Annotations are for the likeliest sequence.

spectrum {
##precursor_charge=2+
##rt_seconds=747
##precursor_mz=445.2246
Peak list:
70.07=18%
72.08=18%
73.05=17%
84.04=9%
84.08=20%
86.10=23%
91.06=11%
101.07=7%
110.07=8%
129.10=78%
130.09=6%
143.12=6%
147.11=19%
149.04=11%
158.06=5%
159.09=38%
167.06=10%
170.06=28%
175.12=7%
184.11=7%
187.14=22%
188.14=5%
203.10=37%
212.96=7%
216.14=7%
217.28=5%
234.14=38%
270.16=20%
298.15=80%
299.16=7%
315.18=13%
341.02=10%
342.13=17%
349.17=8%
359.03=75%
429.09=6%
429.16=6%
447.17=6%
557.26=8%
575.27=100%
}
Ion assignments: 147.11: y1 +K; 234.14: y2 +S; 349.17: y3 +D; 575.27: y5 +PE; 315.18: b2 +WK; 129.10: y1-H2O; 130.09: y1-NH3; 216.14: y2-H2O; 557.26: y5-H2O; 298.15: b2-NH3; 342.13: internal PED; 70.07: imm P; 84.04: imm E-H2O; 84.08: imm K-NH3; 159.09: imm W
Rank 1: WKPEDSK [95%]
Mods: none
Elemental formula: C40H60N10O13
Theoretical neutral mass: 888.4341 Da
Error: +0.6 ppm
Intensity explained: 56%
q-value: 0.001
Neutral mass: 888.435 Da

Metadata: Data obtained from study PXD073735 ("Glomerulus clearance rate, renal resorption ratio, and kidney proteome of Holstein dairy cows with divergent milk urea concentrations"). The sample under study is from Bos taurus. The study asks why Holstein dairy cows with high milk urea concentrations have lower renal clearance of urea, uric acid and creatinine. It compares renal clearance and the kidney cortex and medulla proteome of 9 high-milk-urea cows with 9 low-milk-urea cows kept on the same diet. Sample conditions: strain: German Holstein; material: kidney cortex and medulla; medium: total mixed ration, 15% crude protein. Proteins were subjected to digestion with trypsin. The peptides were measured on Q Exactive HF.